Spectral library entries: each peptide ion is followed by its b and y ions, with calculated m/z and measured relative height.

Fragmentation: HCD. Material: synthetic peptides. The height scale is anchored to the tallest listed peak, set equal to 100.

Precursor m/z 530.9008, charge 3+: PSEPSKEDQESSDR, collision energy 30
- 639.284 ... 100 "y11^2"
- 747.321 ... 65 "y13^2"
- 185.092 ... 18 "b2"
- 703.805 ... 17 "y12^2"
- 593.253 ... 16 "y5"
- 464.210 ... 13 "y4"
- 721.311 ... 12 "y6"
- 314.135 ... 12 "b3"
- 590.757 ... 10 "y10^2"
- 175.119 ... 9 "y1"
- 965.381 ... 9 "y8"
- 547.241 ... 8 "y9^2"
- 377.178 ... 7 "y3"
- 836.338 ... 7 "y7"
- 435.696 ... 4 "b8^2"

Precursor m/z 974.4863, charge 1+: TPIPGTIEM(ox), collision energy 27
- 663.302 ... 100 "y6"
- 809.440 ... 9 "b8"
- 776.386 ... 7 "y7"
- 680.398 ... 7 "b7"
- 567.314 ... 4 "b6"
- 312.192 ... 4 "b3"
- 466.266 ... 3 "b5"
- 295.096 ... 3 "y2"
- 409.245 ... 2 "b4"
- 199.108 ... 2 "b2"
- 873.439 ... 1 "y8"
- 408.180 ... 1 "y3"
- 166.053 ... 1 "y1"
- 566.249 ... 1 "y5"

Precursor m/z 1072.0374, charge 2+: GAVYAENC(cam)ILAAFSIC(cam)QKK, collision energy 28
- 958.474 ... 100 "y16^2"
- 1052.556 ... 83 "y9"
- 1165.640 ... 75 "y10"
- 981.519 ... 72 "y8"
- 910.482 ... 64 "y7"
- 563.297 ... 50 "y4"
- 763.413 ... 40 "y6"
- 1438.755 ... 38 "y12"
- 1278.724 ... 35 "y11"
- 228.134 ... 35 "b3"
- 841.424 ... 30 "y14^2"
- 876.942 ... 29 "y15^2"
- 1552.797 ... 24 "y13"
- 865.351 ... 22 "b8"
- 776.902 ... 20 "y13^2"
- 1681.840 ... 19 "y14"
- 462.235 ... 12 "b5"
- 391.198 ... 12 "b4"
- 1162.556 ... 12 "b11"
- 1008.008 ... 11 "y17^2"
- 978.435 ... 11 "b9"
- 1091.519 ... 11 "b10"
- 591.277 ... 9 "b6"
- 676.381 ... 8 "y5"
- 1752.877 ... 7 "y15"
- 147.113 ... 7 "y1"
- 275.208 ... 5 "y2"

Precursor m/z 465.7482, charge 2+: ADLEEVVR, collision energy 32
- 631.341 ... 100 "y5"
- 502.298 ... 85 "y4"
- 744.425 ... 50 "y6"
- 373.256 ... 22 "y3"
- 859.452 ... 19 "y7"
- 187.071 ... 18 "b2"
- 175.119 ... 17 "y1"
- 274.187 ... 9 "y2"
- 300.155 ... 7 "b3"
- 372.716 ... 3 "y6^2"
- 429.198 ... 2 "b4"
- 558.241 ... 1 "b5"

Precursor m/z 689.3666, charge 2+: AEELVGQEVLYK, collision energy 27
- 836.451 ... 100 "y7"
- 330.130 ... 96 "b3"
- 201.087 ... 86 "b2"
- 443.214 ... 56 "b4"
- 935.520 ... 48 "y8"
- 310.176 ... 23 "y2"
- 423.260 ... 20 "y3"
- 1048.604 ... 16 "y9"
- 147.113 ... 13 "y1"
- 542.282 ... 13 "b5"
- 1177.646 ... 12 "y10"
- 522.329 ... 8 "y4"
- 651.371 ... 8 "y5"
- 779.430 ... 7 "y6"
- 468.263 ... 5 "y8^2"
- 589.327 ... 2 "y10^2"
- 524.805 ... 2 "y9^2"
- 856.405 ... 2 "b8"
- 955.473 ... 2 "b9"
- 599.304 ... 1 "b6"
- 727.362 ... 1 "b7"
- 1068.557 ... 1 "b10"
- 418.729 ... 1 "y7^2"
- 390.219 ... 1 "y6^2"
- 1231.620 ... 1 "b11"
- 653.848 ... 1 "y11^2"
- 1306.689 ... 1 "y11"

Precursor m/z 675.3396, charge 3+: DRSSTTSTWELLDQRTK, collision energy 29
- 760.431 ... 100 "y6"
- 836.374 ... 91 "b8"
- 647.347 ... 81 "y5"
- 532.320 ... 74 "y4"
- 873.515 ... 74 "y7"
- 1151.496 ... 52 "b10"
- 1022.454 ... 41 "b9"
- 1002.558 ... 38 "y8"
- 437.261 ... 31 "y7^2"
- 735.327 ... 24 "b7"
- 147.113 ... 23 "y1"
- 266.664 ... 22 "y4^2"
- 576.252 ... 20 "b10^2"
- 380.719 ... 14 "y6^2"
- 594.822 ... 14 "y9^2"
- 939.453 ... 13 "b16^2"
- 501.783 ... 12 "y8^2"
- 511.731 ... 10 "b9^2"
- 1188.637 ... 9 "y9"
- 547.247 ... 9 "b5"
- 1264.580 ... 9 "b11"
- 404.262 ... 8 "y3"
- 888.929 ... 8 "b15^2"
- 632.794 ... 7 "b11^2"
- 876.942 ... 6 "y15^2"
- 324.177 ... 6 "y5^2"
- 689.336 ... 5 "b12^2"
- 248.160 ... 5 "y2"
- 833.426 ... 5 "y14^2"
- 1492.691 ... 5 "b13"
- 272.135 ... 4 "b2"
- 418.691 ... 3 "b8^2"

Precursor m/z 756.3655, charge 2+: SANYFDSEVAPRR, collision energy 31
- 407.730 ... 100 "y7^2"
- 814.453 ... 34 "y7"
- 273.119 ... 23 "b3"
- 175.119 ... 22 "y1"
- 677.331 ... 18 "y11^2"
- 598.378 ... 15 "y5"
- 929.480 ... 14 "y8"
- 620.309 ... 13 "y10^2"
- 436.183 ... 11 "b4"
- 1076.548 ... 10 "y9"
- 428.273 ... 10 "y3"
- 499.310 ... 8 "y4"
- 159.076 ... 8 "b2"
- 698.278 ... 4 "b6"
- 538.778 ... 4 "y9^2"
- 712.849 ... 4 "y12^2"
- 1337.612 ... 4 "b12"
- 465.244 ... 3 "y8^2"

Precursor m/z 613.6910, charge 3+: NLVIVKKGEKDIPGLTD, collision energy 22
- 802.990 ... 100 "b15^2"
- 806.469 ... 64 "y15^2"
- 235.092 ... 63 "y2"
- 756.935 ... 35 "y14^2"
- 228.134 ... 30 "b2"
- 327.203 ... 22 "b3"
- 853.514 ... 15 "b16^2"
- 669.411 ... 14 "b12^2"
- 134.045 ... 11 "y1"
- 502.251 ... 10 "y5"
- 700.393 ... 7 "y13^2"
- 746.448 ... 7 "b14^2"
- 440.287 ... 3 "b4"
- 612.869 ... 2 "b11^2"
- 615.335 ... 2 "y6"
- 717.938 ... 2 "b13^2"
- 348.177 ... 2 "y3"
- 650.859 ... 2 "y12^2"
- 863.011 ... 1 "y16^2"
- 539.355 ... 1 "b5"
- 1044.521 ... 1 "y10"
- 555.356 ... 1 "b10^2"

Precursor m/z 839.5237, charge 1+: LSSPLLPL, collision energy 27
- 611.376 ... 100 "b6"
- 498.292 ... 96 "b5"
- 229.155 ... 69 "y2"
- 552.376 ... 32 "y5"
- 342.239 ... 31 "y3"
- 385.208 ... 23 "b4"
- 455.323 ... 9 "y4"
- 639.408 ... 5 "y6"
- 708.429 ... 4 "b7"
- 288.155 ... 3 "b3"
- 201.123 ... 1 "b2"